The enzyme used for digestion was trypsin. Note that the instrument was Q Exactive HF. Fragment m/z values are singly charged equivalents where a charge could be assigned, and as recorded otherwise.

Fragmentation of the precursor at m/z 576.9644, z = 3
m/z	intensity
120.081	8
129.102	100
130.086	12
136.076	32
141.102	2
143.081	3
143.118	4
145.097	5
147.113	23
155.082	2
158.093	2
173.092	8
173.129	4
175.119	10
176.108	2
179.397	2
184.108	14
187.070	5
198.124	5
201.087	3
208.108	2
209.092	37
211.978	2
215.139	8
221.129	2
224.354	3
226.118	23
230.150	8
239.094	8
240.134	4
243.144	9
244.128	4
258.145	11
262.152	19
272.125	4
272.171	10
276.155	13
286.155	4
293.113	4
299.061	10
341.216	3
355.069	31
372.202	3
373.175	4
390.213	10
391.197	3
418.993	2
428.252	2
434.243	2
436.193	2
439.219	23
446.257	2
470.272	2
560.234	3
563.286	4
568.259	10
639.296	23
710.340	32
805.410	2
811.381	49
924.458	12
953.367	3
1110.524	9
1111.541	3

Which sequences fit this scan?
NKFTKGEITAAEYEK - very strong

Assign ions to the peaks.
* 129.102 = y1-H2O+
* 811.381 = y7+
* 136.076 = immonium Y
* 710.340 = y6+
* 639.296 = y5+
* 147.113 = y1+
* 439.219 = y3+
* 226.118 = b2-NH3+
* 276.155 = y2+
* 130.086 = y1-NH3+
* 924.458 = y8+
* 258.145 = y2-H2O+
* 568.259 = y4+
* 390.213 = b3+
* 243.144 = b2+
* 1110.524 = y10+
* 230.150 = TK internal
* 173.092 = TA internal
* 215.139 = IT internal
* 120.081 = immonium F
* 187.070 = GE internal
* 145.097 = TA-CO internal
* 293.113 = EY internal
* 272.125 = AAE internal
* 244.128 = TAA internal
* 143.081 = AA internal
* 201.087 = AE internal
* 372.202 = b3-H2O+
* 805.410 = b7+
* 155.082 = TA-H2O internal
* 428.252 = KGEI internal

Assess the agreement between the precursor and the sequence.
The m/z should be 576.9649 in theory, so the error is -1.0 ppm.

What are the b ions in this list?
b2, b3 and b7.

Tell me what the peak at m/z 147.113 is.
At m/z 147.113 the ion is y1+, which denotes the last residue (K), charge 1+.

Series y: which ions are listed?
y1, y2, y3, y4, y5, y6, y7, y8 and y10.